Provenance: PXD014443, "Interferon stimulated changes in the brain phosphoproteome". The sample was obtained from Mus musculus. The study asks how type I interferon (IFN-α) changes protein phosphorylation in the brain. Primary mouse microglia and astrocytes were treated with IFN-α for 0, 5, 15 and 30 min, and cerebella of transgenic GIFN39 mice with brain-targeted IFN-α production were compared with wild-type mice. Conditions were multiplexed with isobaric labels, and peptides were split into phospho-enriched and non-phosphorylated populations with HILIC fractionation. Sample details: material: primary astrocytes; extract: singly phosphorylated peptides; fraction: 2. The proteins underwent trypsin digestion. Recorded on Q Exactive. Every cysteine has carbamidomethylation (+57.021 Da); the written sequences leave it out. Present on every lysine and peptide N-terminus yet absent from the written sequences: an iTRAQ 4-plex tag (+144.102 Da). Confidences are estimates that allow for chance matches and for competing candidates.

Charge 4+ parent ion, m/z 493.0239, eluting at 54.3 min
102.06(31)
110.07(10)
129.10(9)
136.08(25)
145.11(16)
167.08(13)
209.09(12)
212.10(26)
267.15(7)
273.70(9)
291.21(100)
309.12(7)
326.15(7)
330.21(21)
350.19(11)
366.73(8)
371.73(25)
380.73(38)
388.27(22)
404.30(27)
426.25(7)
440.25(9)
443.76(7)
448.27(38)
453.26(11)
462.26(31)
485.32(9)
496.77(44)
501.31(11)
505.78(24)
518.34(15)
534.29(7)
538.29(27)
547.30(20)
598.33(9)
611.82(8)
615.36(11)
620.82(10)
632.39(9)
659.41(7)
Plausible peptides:
- NKQTYSTEPNNLK (prob. 99%)
Molecular formula: C77[13C]9H141N22[15N]3O27 | Theoretical neutral mass: 1968.0642 Da | Bond coverage: 9 of 12 | Observed mass: 1968.066 Da | Order not fixed by the main ion series: N1-Q3, T7-E8
Interpreted peaks: 291.21 = y1 +K; 404.30 = y2 +L; 518.34 = y3 +N; 632.39 = y4 +N; 659.41 = b3 +NKQ; 330.21 = b3++; 380.73 = b4++ +T; 462.26 = b5++ +Y; 505.78 = b6++ +S; 620.82 = b8++ +TE; 501.31 = y3-NH3; 615.36 = y4-NH3; 371.73 = b4-H2O++; 453.26 = b5-H2O++; 496.77 = b6-H2O++; 547.30 = b7-H2O++; 611.82 = b8-H2O++; 212.10 = internal PN; 326.15 = internal PNN; 102.06 = E immonium; 136.08 = Y immonium; 145.11 = intact tag